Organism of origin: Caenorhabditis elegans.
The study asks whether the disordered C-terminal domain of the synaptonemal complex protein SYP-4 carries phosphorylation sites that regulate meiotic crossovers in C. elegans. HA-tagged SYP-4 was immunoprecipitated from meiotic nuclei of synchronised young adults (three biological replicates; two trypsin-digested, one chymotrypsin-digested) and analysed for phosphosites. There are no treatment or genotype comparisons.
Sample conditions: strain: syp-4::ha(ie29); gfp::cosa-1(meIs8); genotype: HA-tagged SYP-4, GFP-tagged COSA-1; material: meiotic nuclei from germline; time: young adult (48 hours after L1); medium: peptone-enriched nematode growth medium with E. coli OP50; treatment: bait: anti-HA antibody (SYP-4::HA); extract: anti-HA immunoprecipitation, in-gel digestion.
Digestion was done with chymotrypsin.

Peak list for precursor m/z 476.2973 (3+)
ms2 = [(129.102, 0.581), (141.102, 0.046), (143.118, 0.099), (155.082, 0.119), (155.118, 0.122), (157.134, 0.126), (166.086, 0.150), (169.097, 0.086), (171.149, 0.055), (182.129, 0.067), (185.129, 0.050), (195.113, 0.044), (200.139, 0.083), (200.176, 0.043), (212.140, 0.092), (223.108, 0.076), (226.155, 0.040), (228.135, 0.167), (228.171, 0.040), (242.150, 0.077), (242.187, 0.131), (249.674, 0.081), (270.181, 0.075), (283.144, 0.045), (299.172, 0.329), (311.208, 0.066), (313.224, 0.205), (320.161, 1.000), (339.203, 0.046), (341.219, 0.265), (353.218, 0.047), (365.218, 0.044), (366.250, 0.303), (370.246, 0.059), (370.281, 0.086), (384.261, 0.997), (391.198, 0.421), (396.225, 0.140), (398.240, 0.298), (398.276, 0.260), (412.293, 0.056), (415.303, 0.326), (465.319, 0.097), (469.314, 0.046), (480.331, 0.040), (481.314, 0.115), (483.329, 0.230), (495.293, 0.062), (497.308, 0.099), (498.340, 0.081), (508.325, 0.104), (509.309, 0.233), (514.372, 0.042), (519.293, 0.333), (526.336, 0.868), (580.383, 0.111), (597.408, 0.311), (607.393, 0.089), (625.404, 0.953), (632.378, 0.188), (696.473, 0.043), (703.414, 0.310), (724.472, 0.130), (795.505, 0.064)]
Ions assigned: y1 +F 166.086; y2 +G 223.108; y3 +P 320.161; y4 +A 391.198; y5 +K 519.293; y6 +I 632.378; y7 +A 703.414; b2 +KV 228.171; b4 +GL 398.276; b5 +Q 526.336; b6 +V 625.404; b7 +V 724.472; b8 +A 795.505; b5-H2O 508.325; b5-NH3 509.309; b6-H2O 607.393; a2 200.176; a4 370.281; a5 498.340; a6 597.408; a7 696.473; int AP-CO 141.102; int PG 155.082; int AI-CO 157.134; int AP 169.097; int AI 185.129; int KA 200.139; int QV 228.135; int LQ 242.150; int IK 242.187; int VGL 270.181; int GLQ 299.172; int AIK 313.224; int LQV 341.219; int AIKA 384.261; int VGLQ 398.240; int VAIK 412.293
Sequence: KVGLQVVAIKAPGF (confident, 99%)
Chemical formula: C68H115N17O16
Monoisotopic mass: 1425.8708 Da
Bonds covered: 11 of 13
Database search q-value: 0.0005
Residues the ladder does not order: K1-V2, G3-L4